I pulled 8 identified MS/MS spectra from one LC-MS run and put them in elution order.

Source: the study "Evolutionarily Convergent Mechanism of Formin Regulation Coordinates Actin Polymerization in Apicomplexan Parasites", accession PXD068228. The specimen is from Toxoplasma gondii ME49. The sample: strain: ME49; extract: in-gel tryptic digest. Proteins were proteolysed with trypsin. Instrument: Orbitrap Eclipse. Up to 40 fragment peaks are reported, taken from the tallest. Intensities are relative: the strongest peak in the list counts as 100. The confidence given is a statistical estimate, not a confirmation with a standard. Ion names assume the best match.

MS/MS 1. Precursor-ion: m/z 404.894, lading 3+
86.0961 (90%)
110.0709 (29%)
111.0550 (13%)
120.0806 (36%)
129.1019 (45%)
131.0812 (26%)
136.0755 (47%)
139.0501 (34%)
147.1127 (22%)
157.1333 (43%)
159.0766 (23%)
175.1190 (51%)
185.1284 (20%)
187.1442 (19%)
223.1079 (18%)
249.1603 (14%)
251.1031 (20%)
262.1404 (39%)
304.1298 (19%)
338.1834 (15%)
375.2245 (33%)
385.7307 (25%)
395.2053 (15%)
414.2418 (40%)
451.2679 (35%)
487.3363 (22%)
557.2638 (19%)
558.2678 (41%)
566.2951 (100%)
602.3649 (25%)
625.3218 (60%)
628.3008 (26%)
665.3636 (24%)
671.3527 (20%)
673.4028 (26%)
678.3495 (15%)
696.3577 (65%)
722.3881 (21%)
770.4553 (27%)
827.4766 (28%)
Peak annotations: 86.10 (L/I immonium); 131.08 (a2); 159.08 (b2); 175.12 (y1); 385.73 (y7²⁺); 414.24 (y8²⁺); 487.34 (y4); 602.36 (y5); 673.40 (y6); 770.46 (y7); 827.48 (y8)
Likeliest peptide: ASGGLGPADAIKR
ID confidence: 99%
PTMs: none
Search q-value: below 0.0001
Organism: Toxoplasma gondii
Observed mass: 1211.660 Da
Order not fixed by the main ion series: A1-S2, G3-L5, A10-K12

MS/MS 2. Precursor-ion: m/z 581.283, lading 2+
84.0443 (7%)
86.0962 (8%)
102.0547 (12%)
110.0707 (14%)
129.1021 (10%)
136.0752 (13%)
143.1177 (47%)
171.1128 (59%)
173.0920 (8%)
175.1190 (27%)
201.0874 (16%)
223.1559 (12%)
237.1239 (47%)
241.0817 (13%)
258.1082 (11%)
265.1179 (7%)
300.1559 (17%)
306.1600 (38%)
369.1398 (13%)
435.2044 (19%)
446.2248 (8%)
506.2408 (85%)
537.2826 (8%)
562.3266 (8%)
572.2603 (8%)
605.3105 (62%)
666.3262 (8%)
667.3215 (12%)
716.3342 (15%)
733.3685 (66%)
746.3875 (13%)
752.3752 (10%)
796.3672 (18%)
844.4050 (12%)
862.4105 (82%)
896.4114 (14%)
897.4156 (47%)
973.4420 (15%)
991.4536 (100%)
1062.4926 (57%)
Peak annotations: 84.04 (E-H2O immonium); 102.05 (E immonium); 143.12 (a2); 171.11 (b2); 173.09 (int AE-CO); 175.12 (y1); 201.09 (int AE); 258.11 (int EQ); 300.16 (b3); 306.16 (y2); 435.20 (y3); 506.24 (y4); 605.31 (y5); 716.33 (y6-NH3); 733.37 (y6); 844.41 (y7-H2O); 862.41 (y7); 973.44 (y8-H2O); 991.45 (y8); 1062.49 (y9)
Likeliest peptide: VAEEQVAEMR
ID confidence: 99%
PTMs: none
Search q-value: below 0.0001
Organism: Toxoplasma gondii
Observed mass: 1160.551 Da
Order not fixed by the main ion series: none

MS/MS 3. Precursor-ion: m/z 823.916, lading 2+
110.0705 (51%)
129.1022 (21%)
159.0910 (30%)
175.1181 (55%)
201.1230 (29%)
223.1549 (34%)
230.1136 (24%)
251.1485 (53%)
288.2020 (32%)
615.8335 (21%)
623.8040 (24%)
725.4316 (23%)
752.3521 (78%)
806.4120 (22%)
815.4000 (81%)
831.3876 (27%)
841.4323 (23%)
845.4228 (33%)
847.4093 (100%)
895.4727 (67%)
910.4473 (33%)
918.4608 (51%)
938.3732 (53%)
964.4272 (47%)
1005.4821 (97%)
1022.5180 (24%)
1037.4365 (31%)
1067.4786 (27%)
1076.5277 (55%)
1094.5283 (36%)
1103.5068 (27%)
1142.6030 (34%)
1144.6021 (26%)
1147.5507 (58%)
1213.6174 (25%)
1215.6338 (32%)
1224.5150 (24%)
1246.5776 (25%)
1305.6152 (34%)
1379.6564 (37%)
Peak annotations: 175.12 (y1); 201.12 (a2); 230.11 (int SAA); 815.40 (parent-NH3²⁺); 847.41 (y8); 918.46 (y9); 1005.48 (y10); 1076.53 (y11); 1147.55 (y12); 1305.62 (y14)
Likeliest peptide: EVLSAAASAPGQSAMTR
ID confidence: 90%
Other possibilities: HLYIRPDC(+57.02)GVGGFR, probability 5%
Different peptides fit this precursor.
PTMs: none
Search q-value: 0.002
Organism: Toxoplasma gondii
Observed mass: 1645.817 Da
Order not fixed by the main ion series: E1-L3, S4-A5, P10-T16

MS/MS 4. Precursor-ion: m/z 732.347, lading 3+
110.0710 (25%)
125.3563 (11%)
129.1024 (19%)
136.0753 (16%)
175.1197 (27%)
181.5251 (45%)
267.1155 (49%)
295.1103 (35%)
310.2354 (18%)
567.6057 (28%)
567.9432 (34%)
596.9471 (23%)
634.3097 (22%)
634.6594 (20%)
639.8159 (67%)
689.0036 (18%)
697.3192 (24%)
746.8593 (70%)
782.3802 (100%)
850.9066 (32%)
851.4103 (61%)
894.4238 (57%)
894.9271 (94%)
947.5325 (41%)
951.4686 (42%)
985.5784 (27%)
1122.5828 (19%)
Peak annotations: 110.07 (H immonium); 136.08 (Y immonium); 175.12 (y1); 267.12 (a2); 295.11 (b2); 634.31 (y18³⁺); 639.82 (y12²⁺); 697.32 (y13²⁺); 746.86 (y14²⁺); 782.38 (y15²⁺); 850.91 (y16²⁺); 851.41 (y16²⁺ M+1); 894.42 (y17²⁺); 894.93 (y17²⁺ M+1)
Likeliest peptide: MYLSHAVDGSANAAEEAFRR
ID confidence: 90%
PTMs: none
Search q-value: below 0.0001
Organism: Toxoplasma gondii
Observed mass: 2194.019 Da
Order not fixed by the main ion series: M1-Y2, G9-R19

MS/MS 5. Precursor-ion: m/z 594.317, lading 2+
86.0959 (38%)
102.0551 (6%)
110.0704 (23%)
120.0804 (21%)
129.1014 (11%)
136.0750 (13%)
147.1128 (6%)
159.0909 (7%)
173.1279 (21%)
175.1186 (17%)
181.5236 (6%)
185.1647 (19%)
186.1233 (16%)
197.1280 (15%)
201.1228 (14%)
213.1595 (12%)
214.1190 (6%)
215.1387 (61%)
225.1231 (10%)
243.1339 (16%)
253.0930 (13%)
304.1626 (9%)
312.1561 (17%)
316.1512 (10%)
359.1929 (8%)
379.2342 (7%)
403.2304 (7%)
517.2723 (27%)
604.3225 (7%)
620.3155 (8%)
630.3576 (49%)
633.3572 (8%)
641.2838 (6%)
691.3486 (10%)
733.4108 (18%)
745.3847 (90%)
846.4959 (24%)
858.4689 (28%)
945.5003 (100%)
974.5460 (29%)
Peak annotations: 86.10 (L/I immonium); 102.06 (a1); 173.13 (int LS-CO); 175.12 (y1); 186.12 (int NV-CO); 201.12 (int LS); 214.12 (int NV); 215.14 (a2); 225.12 (b2-H2O); 243.13 (b2); 304.16 (y2); 312.16 (b3-H2O); 316.15 (int SLD); 403.23 (y3); 517.27 (y4); 630.36 (y5); 745.38 (y6); 858.47 (y7); 945.50 (y8)
Likeliest peptide: ELSLDLNVER
ID confidence: 99%
PTMs: none
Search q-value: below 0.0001
Organism: Toxoplasma gondii
Observed mass: 1186.619 Da
Order not fixed by the main ion series: E1-L2

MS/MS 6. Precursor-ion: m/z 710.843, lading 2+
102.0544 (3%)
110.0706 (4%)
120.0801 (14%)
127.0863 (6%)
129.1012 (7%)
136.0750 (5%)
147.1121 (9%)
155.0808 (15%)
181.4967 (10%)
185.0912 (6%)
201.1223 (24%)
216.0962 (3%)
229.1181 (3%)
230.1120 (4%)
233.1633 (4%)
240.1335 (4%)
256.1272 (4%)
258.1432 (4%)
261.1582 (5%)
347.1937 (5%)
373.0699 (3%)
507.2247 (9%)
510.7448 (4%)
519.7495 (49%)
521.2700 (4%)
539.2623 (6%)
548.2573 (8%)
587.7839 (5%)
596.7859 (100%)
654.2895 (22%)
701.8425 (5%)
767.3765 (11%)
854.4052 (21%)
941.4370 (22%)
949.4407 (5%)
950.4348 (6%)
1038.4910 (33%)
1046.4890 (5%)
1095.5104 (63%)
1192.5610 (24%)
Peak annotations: 102.05 (E immonium); 120.08 (F immonium); 127.09 (int PG-CO); 129.10 (y1-H2O); 147.11 (y1); 155.08 (int PG); 185.09 (int PS); 201.12 (a2); 229.12 (b2); 233.16 (int IF-CO); 258.14 (y2-H2O); 261.16 (int IF); 347.19 (y3); 507.22 (y4); 510.74 (y9-H2O²⁺); 519.75 (y9²⁺); 548.26 (y10²⁺); 587.78 (y11-H2O²⁺); 596.79 (y11²⁺); 654.29 (y5); 701.84 (parent-H2O²⁺); 767.38 (y6); 854.41 (y7); 941.44 (y8); 1038.49 (y9); 1095.51 (y10); 1192.56 (y11)
Likeliest peptide: DLPGPSSIFC(+57.02)AEK
ID confidence: 99%
PTMs: carbamidomethylation on C10
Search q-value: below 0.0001
Organism: Toxoplasma gondii
Observed mass: 1419.671 Da
Order not fixed by the main ion series: D1-L2, A11-E12

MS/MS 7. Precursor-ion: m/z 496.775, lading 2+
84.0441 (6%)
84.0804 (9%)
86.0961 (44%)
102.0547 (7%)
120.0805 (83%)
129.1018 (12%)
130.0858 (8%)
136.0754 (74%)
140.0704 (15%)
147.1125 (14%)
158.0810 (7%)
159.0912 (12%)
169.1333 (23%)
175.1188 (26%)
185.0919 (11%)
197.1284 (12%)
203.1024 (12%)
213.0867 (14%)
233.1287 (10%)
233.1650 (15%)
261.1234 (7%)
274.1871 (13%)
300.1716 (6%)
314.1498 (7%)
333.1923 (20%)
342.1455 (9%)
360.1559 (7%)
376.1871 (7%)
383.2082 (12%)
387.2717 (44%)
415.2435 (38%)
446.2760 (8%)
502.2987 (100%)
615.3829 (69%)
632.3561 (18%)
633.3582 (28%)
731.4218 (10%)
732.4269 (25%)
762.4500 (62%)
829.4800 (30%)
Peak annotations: 84.04 (E-H2O immonium); 86.10 (L/I immonium); 102.05 (a1); 120.08 (F immonium); 175.12 (y1); 203.10 (a2); 213.09 (b2-H2O); 274.19 (y2); 360.16 (b3-H2O); 376.19 (int FLD); 387.27 (y3); 502.30 (y4); 615.38 (y5); 762.45 (y6)
Likeliest peptide: ETFLDLVR
ID confidence: 99%
PTMs: none
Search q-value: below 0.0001
Organism: Toxoplasma gondii
Observed mass: 991.535 Da
Order not fixed by the main ion series: E1-T2

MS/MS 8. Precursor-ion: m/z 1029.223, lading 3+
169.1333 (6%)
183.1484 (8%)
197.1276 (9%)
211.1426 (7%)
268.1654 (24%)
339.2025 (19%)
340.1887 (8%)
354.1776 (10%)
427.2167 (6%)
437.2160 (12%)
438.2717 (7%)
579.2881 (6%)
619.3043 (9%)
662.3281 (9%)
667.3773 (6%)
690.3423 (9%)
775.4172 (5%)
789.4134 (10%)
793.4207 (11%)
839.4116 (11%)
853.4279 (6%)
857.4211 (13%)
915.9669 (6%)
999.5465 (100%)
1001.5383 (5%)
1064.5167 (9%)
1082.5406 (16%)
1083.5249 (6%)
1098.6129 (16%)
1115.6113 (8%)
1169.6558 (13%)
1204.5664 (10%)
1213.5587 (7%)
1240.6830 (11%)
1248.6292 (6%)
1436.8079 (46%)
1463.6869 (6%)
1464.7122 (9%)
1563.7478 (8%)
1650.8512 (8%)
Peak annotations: 169.13 (int PV-CO); 183.15 (int PL-CO); 197.13 (int PV); 211.14 (int PL); 268.17 (int PVA); 339.20 (int PVAA); 340.19 (int PLE); 354.18 (int PGAQ); 427.22 (int SPLE); 438.27 (int PVAAV); 619.30 (y6); 690.34 (y7); 789.41 (y8); 839.41 (b8-H2O); 857.42 (b8); 999.55 (y10); 1064.52 (b11-H2O); 1082.54 (b11); 1098.61 (y11); 1169.66 (y12); 1240.68 (y13); 1436.81 (y15)
Likeliest peptide: SLSPLETEPGAPGAQTLPVAAVPLVASAQGEK
ID confidence: 90%
PTMs: none
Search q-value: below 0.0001
Organism: Toxoplasma gondii
Observed mass: 3084.647 Da
Order not fixed by the main ion series: S1-E8, P9-A11, P12-L17, P18-V19, P23-L24, S27-K32